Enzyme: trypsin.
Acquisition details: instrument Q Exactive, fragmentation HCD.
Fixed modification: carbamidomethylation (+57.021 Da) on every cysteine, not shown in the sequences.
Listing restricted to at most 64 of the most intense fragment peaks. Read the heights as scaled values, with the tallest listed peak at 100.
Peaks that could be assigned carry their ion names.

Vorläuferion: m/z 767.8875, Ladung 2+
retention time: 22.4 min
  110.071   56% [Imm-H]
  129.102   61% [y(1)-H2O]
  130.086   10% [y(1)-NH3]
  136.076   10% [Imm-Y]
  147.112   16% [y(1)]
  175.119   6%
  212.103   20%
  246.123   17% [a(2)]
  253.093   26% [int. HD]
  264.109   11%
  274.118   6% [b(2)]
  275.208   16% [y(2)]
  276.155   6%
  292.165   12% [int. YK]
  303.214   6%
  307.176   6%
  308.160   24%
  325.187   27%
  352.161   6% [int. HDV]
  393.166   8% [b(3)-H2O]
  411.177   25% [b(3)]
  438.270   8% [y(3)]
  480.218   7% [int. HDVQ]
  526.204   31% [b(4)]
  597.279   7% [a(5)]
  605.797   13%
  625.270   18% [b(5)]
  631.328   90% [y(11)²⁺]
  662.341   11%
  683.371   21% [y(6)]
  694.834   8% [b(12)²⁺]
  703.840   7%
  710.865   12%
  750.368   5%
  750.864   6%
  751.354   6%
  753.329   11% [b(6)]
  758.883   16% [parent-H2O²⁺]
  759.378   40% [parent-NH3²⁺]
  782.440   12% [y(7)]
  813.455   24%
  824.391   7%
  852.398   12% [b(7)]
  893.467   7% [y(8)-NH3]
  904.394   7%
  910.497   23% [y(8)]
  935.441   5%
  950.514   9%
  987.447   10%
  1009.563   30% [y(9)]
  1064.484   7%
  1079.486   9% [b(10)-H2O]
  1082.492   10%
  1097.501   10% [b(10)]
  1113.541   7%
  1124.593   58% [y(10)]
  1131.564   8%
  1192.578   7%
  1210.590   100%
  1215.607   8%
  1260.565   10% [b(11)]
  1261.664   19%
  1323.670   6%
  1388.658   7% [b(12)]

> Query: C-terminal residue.
Residue: lysine (K).

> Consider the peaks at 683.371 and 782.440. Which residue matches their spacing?
Here the gap is 99.069, a match for valine (V) with its residue mass of 99.068.

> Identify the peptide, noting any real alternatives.
* SWHDVQVSSAYKK - 99%

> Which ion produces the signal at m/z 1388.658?
That peak, m/z 1388.658, is b(12): the first 12 residues (SWHDVQVSSAYK), charge 1+.

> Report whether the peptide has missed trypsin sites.
Yes, 1; the enzyme did not cut after K12.